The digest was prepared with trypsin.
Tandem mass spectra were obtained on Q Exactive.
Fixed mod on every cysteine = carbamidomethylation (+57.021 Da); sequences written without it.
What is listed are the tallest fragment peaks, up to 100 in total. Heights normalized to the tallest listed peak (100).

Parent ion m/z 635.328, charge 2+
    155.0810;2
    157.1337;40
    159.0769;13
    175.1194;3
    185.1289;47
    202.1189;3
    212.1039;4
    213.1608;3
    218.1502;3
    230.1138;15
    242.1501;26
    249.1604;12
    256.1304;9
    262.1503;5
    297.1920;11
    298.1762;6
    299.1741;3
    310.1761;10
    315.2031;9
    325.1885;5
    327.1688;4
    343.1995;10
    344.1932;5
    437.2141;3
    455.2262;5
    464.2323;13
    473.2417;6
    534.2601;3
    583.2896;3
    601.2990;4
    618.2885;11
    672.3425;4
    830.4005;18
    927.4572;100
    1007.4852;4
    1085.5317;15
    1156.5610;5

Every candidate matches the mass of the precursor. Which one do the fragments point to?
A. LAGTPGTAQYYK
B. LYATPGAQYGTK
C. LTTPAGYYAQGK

Selected: A, LAGTPGTAQYYK. Per candidate, the matched b and y ions number 12 for A, 1 for B and 1 for C.

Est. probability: 99%
Peaks accounted for: 155.0810 int. PG, 157.1337 a2, 159.0769 int. GT, 185.1289 b2, 212.1039 int. AGT-H2O, 230.1138 int. AGT, 242.1501 b3, 256.1304 int. GTP, 310.1761 y2, 315.2031 a4, 325.1885 b4-H2O, 327.1688 int. AGTP, 343.1995 b4, 455.2262 y8-H2O^2+, 464.2323 y8^2+, 473.2417 y3, 534.2601 y10-H2O^2+, 583.2896 y4-H2O, 601.2990 y4, 618.2885 int. PGTAQY, 672.3425 y5, 830.4005 y7, 927.4572 y8, 1085.5317 y10, 1156.5610 y11